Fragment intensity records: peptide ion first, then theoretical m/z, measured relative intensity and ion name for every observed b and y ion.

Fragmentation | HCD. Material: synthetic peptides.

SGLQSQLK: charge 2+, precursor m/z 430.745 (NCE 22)
(773.452, 13%) y7
(716.430, 22%) y6
(714.378, 7%) b7
(603.346, 100%) y5
(601.294, 3%) b6
(475.287, 66%) y4
(473.235, 2%) b5
(388.255, 5%) y3
(387.229, 7%) y7(2+)
(386.203, 11%) b4
(358.719, 46%) y6(2+)
(302.177, 4%) y5(2+)
(260.197, 10%) y2
(258.145, 27%) b3
(147.113, 17%) y1
(145.061, 13%) b2

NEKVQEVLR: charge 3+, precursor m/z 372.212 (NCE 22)
(743.441, 11%) y6
(728.357, 3%) b6
(644.373, 15%) y5
(599.315, 2%) b5
(516.314, 55%) y4
(500.793, 30%) y8(2+)
(471.256, 4%) b4
(436.272, 50%) y7(2+)
(387.271, 62%) y3
(372.224, 20%) y6(2+)
(364.682, 2%) b6(2+)
(322.690, 4%) y5(2+)
(300.161, 1%) b5(2+)
(288.203, 100%) y2
(258.661, 1%) y4(2+)
(244.093, 5%) b2
(194.139, 9%) y3(2+)
(175.119, 19%) y1
(144.605, 3%) y2(2+)

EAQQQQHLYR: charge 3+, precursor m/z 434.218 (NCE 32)
(972.501, 5%) y7
(844.442, 17%) y6
(716.384, 40%) y5
(588.325, 78%) y4
(451.266, 100%) y3
(422.725, 4%) y6(2+)
(358.696, 5%) y5(2+)
(338.182, 96%) y2
(294.666, 39%) y4(2+)
(201.087, 4%) b2
(175.119, 74%) y1

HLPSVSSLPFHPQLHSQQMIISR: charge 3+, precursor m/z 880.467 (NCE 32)
(1818.943, 11%) y15
(1721.890, 2%) y14
(1574.822, 6%) y13
(1437.763, 40%) y12
(1427.743, 2%) b13
(1340.710, 2%) y11
(1212.652, 7%) y10
(1202.632, 2%) b11
(1195.126, 68%) y21(2+)
(1146.599, 3%) y20(2+)
(1099.568, 12%) y9
(1053.549, 9%) y18(2+)
(1011.021, 2%) b18(2+)
(1010.033, 4%) y17(2+)
(966.517, 3%) y16(2+)
(962.509, 10%) y8
(909.975, 25%) y15(2+)
(875.477, 3%) y7
(821.452, 2%) b8
(787.915, 6%) y13(2+)
(747.418, 2%) y6
(719.385, 12%) y12(2+)
(375.235, 4%) y3
(262.151, 4%) y2
(251.150, 100%) b2
(175.119, 6%) y1

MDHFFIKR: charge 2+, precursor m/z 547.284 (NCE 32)
(962.521, 14%) y7
(847.494, 15%) y6
(791.354, 3%) b6
(710.435, 87%) y5
(678.270, 5%) b5
(563.366, 66%) y4
(531.202, 10%) b4
(481.764, 23%) y7(2+)
(424.250, 100%) y6(2+)
(416.298, 15%) y3
(384.134, 40%) b3
(303.214, 10%) y2
(247.075, 3%) b2
(175.119, 64%) y1

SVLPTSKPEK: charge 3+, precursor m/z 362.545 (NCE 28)
(786.436, 27%) y7
(689.383, 40%) y6
(588.335, 16%) y5
(501.303, 4%) y4
(450.263, 17%) y8(2+)
(393.721, 100%) y7(2+)
(357.213, 3%) b7(2+)
(345.195, 2%) y6(2+)
(276.155, 6%) y2
(187.108, 24%) b2
(147.113, 27%) y1

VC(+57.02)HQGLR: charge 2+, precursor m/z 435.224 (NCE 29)
(770.373, 20%) y6
(610.342, 100%) y5
(473.283, 46%) y4
(397.165, 4%) b3
(385.690, 91%) y6(2+)
(345.224, 34%) y3
(305.675, 70%) y5(2+)
(260.106, 15%) b2
(175.119, 21%) y1

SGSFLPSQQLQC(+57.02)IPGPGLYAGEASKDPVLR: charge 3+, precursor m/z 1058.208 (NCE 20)
(1867.937, 1%) b18
(1726.912, 4%) y17
(1600.779, 1%) b15
(1446.705, 12%) b13
(1345.150, 5%) b26(2+)
(1341.189, 100%) y25(2+)
(1333.620, 5%) b12
(1305.680, 1%) y12
(1292.663, 5%) y24(2+)
(1287.636, 1%) b25(2+)
(1249.147, 6%) y23(2+)
(1185.118, 9%) y22(2+)
(1173.590, 3%) b11
(1142.616, 2%) y11
(1121.089, 10%) y21(2+)
(1071.579, 4%) y10
(1064.546, 9%) y20(2+)
(1045.531, 4%) b10
(1014.558, 1%) y9
(1000.517, 11%) y19(2+)
(920.502, 6%) y18(2+)
(885.515, 2%) y8
(863.960, 72%) y17(2+)
(815.433, 5%) y16(2+)
(814.478, 3%) y7
(804.389, 6%) b8
(786.923, 5%) y15(2+)
(676.330, 2%) b7
(653.344, 5%) y12(2+)
(599.351, 2%) y5
(589.298, 3%) b6
(571.812, 2%) y11(2+)
(536.293, 2%) y10(2+)
(492.245, 41%) b5
(484.324, 23%) y4
(443.261, 1%) y8(2+)
(379.161, 15%) b4
(232.093, 2%) b3
(175.119, 2%) y1

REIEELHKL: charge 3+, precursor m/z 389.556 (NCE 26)
(907.463, 4%) b7
(770.404, 20%) b6
(768.425, 9%) y6
(657.320, 66%) b5
(639.382, 32%) y5
(528.278, 80%) b4
(518.283, 42%) b8(2+)
(510.340, 26%) y4
(454.235, 9%) b7(2+)
(399.235, 100%) b3
(397.256, 68%) y3
(320.195, 6%) y5(2+)
(286.151, 56%) b2
(264.642, 5%) b4(2+)
(260.197, 30%) y2
(255.674, 26%) y4(2+)
(199.132, 7%) y3(2+)
(132.102, 18%) y1

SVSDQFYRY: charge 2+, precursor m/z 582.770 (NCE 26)
(1077.500, 1%) y8
(983.458, 2%) b8
(978.432, 100%) y7
(891.400, 14%) y6
(776.373, 14%) y5
(664.294, 1%) b6
(648.314, 18%) y4
(539.254, 2%) y8(2+)
(517.225, 1%) b5
(501.246, 12%) y3
(492.233, 2%) b8(2+)
(489.719, 6%) y7(2+)
(446.203, 1%) y6(2+)
(389.167, 2%) b4
(388.690, 3%) y5(2+)
(338.182, 7%) y2
(274.140, 5%) b3
(187.108, 30%) b2
(182.081, 5%) y1

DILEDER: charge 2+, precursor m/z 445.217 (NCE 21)
(661.315, 100%) y5
(586.272, 1%) b5
(548.231, 35%) y4
(471.245, 1%) b4
(419.188, 9%) y3
(387.703, 1%) y6(2+)
(342.202, 6%) b3
(331.161, 16%) y5(2+)
(304.162, 10%) y2
(229.118, 41%) b2
(175.119, 1%) y1

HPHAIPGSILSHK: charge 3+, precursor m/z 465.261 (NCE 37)
(838.478, 26%) y8
(741.425, 38%) y7
(556.299, 14%) b5
(484.288, 13%) y4
(443.215, 47%) b4
(372.178, 12%) b3
(371.204, 25%) y3
(284.172, 38%) y2
(235.119, 93%) b2
(222.111, 9%) b4(2+)
(147.113, 100%) y1

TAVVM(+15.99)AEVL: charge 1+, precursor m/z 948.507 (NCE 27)
(817.412, 40%) b8
(718.344, 100%) b7
(677.354, 7%) y6
(589.301, 42%) b6
(578.285, 12%) y5
(518.264, 40%) b5
(431.250, 2%) y4
(371.229, 28%) b4
(360.213, 1%) y3
(272.160, 37%) b3
(231.170, 2%) y2
(173.092, 9%) b2

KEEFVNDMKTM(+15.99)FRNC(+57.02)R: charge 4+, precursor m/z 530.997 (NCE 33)
(867.897, 9%) y13(2+)
(862.394, 21%) b7
(836.895, 5%) b13(2+)
(794.363, 17%) y12(2+)
(747.367, 5%) b6
(744.829, 45%) y11(2+)
(687.807, 24%) y10(2+)
(664.962, 12%) y15(3+)
(633.324, 39%) b5
(630.294, 38%) y9(2+)
(621.948, 8%) y14(3+)
(578.934, 15%) y13(3+)
(564.774, 72%) y8(2+)
(534.256, 29%) b4
(529.911, 8%) y12(3+)
(500.726, 85%) y7(2+)
(497.221, 11%) b8(2+)
(496.888, 16%) y11(3+)
(458.874, 8%) y10(3+)
(450.202, 4%) y6(2+)
(420.532, 45%) y9(3+)
(387.187, 13%) b3
(376.852, 8%) y8(3+)
(376.685, 6%) y5(2+)
(335.150, 3%) y2
(258.145, 17%) b2
(225.100, 2%) y3(2+)
(175.119, 100%) y1